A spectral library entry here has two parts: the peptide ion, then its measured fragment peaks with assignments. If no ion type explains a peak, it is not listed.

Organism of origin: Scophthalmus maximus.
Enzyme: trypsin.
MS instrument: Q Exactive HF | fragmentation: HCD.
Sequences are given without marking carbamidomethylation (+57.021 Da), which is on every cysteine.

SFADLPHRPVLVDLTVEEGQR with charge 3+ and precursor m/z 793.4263
110.071 188 imm H, 120.081 319 imm F, 175.119 230 y1, 207.112 404 a2
235.107 302 b2, 421.170 197 b4, 489.234 88 y4, 516.251 133 b5-18
560.789 89 b10(2+), 617.338 162 b11(2+), 618.282 195 y5, 717.347 153 y6
724.389 162 b13(2+), 724.884 171 b13(2+) isotope, 818.398 318 y7, 914.504 176 y16-17(2+)
923.003 999 y16(2+), 924.473 220 b8, 931.488 154 y8, 979.534 173 y17(2+)
980.042 238 y17(2+) isotope, 1037.054 165 y18(2+), 1046.519 240 y9, 1072.570 327 y19(2+)
1145.578 108 y10
Probability correct: 0.90

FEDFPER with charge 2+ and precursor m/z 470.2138
120.081 999 imm F, 175.119 107 y1, 227.066 10 int ED-18, 245.076 10 int ED
249.124 415 a2, 277.118 167 b2, 304.162 11 y2, 384.188 63 y3-17
392.146 99 b3, 401.215 206 y3, 548.282 362 y4, 646.283 14 y5-17
663.309 609 y5, 774.339 63 y6-18, 792.351 250 y6
Probability correct: 0.99

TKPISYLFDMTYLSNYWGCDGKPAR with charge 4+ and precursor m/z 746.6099
120.081 679 imm F, 136.076 999 imm Y, 159.091 257 imm W, 175.120 180 y1
183.148 158 int PI-28, 202.081 103 int SN, 211.144 90 int PI, 230.148 189 b2
343.209 316 y3, 523.745 183 y9(2+), 528.323 147 y5, 605.277 85 y10(2+)
662.296 166 y11(2+), 690.373 108 b6, 697.303 107 y12-17(2+), 705.812 669 y12(2+)
762.358 495 y13(2+), 843.887 306 y14(2+), 860.408 416 y8, 894.409 245 y15(2+)
959.928 86 y16(2+), 1017.444 121 y17(2+), 1046.483 322 y9, 1065.563 192 b9
1279.627 108 b11-18, 1323.597 103 y11, 1410.615 119 y12
Probability correct: 0.99

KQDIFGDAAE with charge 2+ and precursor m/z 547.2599
115.087 28 int AA-28, 120.081 208 imm F, 130.050 206 y1-18, 143.081 44 int AA
148.060 999 y1, 159.076 26 int DA-28, 187.072 36 int DA, 201.088 63 y2-18
219.098 405 y2, 240.135 43 b2-17, 244.094 76 int QD, 257.161 38 b2
315.128 54 int GDAA, 320.124 84 int FGD, 357.178 37 int QDI, 372.188 63 b3
391.159 59 int FGDA, 402.698 73 b7(2+), 485.272 148 b4, 609.254 39 y6
632.340 119 b5, 689.360 43 b6, 786.381 51 b7-18, 804.388 469 b7
847.430 82 a8, 857.418 62 b8-18, 875.425 486 b8, 918.474 54 a9
946.461 219 b9
Probability correct: 0.99

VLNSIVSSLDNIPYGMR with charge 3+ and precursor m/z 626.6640
136.075 19 imm Y, 173.129 19 int SI-28, 175.119 31 y1, 183.113 44 int SI-18
185.165 101 a2, 200.139 270 int LN-28, 201.123 20 int SI, 202.083 24 int NS
213.160 64 b2, 228.134 73 int LN, 230.077 29 int DN, 297.155 32 int LNS-18
312.152 180 y5(2+), 315.165 40 int LNS, 343.161 21 int LDN, 363.182 43 y3
396.224 40 b4-18, 403.182 21 int SSLD, 414.236 57 b4, 509.308 47 b5-18
526.245 87 y4, 606.270 32 y5-17, 609.363 20 b6-17, 623.296 999 y5
736.378 38 y6, 782.438 25 b8-18, 850.424 52 y7, 948.419 19 y8-17
965.448 60 y8, 1028.570 32 b10, 1142.613 26 b11, 1252.611 35 y11
Probability correct: 0.99

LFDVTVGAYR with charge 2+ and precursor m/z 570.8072
120.081 551 imm F, 136.075 200 imm Y, 158.093 24 y1-17, 173.129 63 int VT-28
175.119 115 y1, 183.113 26 int VT-18, 201.124 53 int VT, 233.165 576 a2
261.160 196 b2, 263.103 64 int FD, 321.157 24 y2-17, 338.180 32 y2
376.186 326 b3, 466.241 251 y4, 565.309 244 y5, 666.358 611 y6
765.425 305 y7, 862.445 32 y8-18, 880.451 999 y8, 1027.519 227 y9
Probability correct: 0.99